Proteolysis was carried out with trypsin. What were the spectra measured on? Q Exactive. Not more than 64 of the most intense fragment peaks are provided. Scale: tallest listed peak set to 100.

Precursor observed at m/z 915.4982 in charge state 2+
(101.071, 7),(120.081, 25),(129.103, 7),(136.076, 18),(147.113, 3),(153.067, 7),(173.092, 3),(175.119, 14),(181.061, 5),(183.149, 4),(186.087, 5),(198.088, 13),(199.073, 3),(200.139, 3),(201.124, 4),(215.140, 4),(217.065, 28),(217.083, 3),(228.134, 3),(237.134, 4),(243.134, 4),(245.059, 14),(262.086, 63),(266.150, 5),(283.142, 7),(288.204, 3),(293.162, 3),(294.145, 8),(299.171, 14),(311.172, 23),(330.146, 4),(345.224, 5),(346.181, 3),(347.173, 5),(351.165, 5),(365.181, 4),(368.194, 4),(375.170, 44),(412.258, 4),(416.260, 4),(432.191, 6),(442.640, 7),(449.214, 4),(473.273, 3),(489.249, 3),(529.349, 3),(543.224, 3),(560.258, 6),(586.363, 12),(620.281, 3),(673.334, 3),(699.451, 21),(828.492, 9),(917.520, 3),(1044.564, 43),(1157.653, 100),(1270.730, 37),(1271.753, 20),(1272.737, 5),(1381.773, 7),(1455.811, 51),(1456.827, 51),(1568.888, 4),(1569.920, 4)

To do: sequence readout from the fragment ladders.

The neutral mass of the precursor (m/z 915.4982, 2+) is 1828.982 Da.

y ions read from the C-terminal end; the starting point is water plus a proton (19.018):
y1 175.119: +156.101 = R
y2 288.204: +113.085 = L/I
y3 345.224: +57.020 = G
y4 416.260: +71.036 = A
y5 529.349: +113.089 = L/I
y6 586.363: +57.014 = G
y7 699.451: +113.088 = L/I
y8 828.492: +129.041 = E
y10 1044.564: +216.072 = perhaps D + T, or E + S (order unknown)
y11 1157.653: +113.089 = L/I
y12 1270.730: +113.077 = L/I
y14 1455.811: +185.081 = perhaps A + N, or G + Q (order unknown)
y15 1568.888: +113.077 = L/I
MH+ - last y ion: 261.10 = perhaps F + N (order unknown)

b series, read from the N-terminus, beginning at a proton (1.007):
b2 262.086: +261.079 = perhaps C(+57.02) + T, or M(+15.99) + N (order unknown)
b3 375.170: +113.084 = L/I
b4 432.191: +57.021 = G
b5 560.258: +128.067 = Q
b6 673.334: +113.076 = L/I

Combined: [gap 261.079]LGQLL[gap 216.072]ELGLAGLR. These steps give only the mass of each gap. Mass does not tell L from I, so L stands for either.

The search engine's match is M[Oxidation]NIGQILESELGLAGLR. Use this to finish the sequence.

M[Oxidation]N weighs 261.078, for the gap of 261.079.
ES weighs 216.075, for the gap of 216.072.
Calculated mass 1828.972 Da; observed 1828.982 Da.

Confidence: 99%
Ions assigned: immonium Q = 101.07 | y1 = 175.12 | internal-GQ = 186.09 | b2-CH4SO = 198.09 | internal-ES-H2O = 199.07 | internal-NI-CO = 200.14 | internal-LE-CO = 215.14 | internal-ES = 217.08 | internal-NI = 228.13 | internal-LE = 243.13 | b2-NH3 = 245.06 | b2 = 262.09 | y2 = 288.20 | internal-IGQ = 299.17 | b3-CH4SO = 311.17 | y3 = 345.22 | a3 = 347.17 | b4-CH4SO = 368.19 | b3 = 375.17 | internal-IGQI = 412.26 | y4 = 416.26 | b4 = 432.19 | y5 = 529.35 | b5-NH3 = 543.22 | b5 = 560.26 | y6 = 586.36 | b6 = 673.33 | y7 = 699.45 | y8 = 828.49 | y10 = 1044.56 | y11 = 1157.65 | y12 = 1270.73 | y13-NH3 = 1381.77 | y14 = 1455.81 | y15 = 1568.89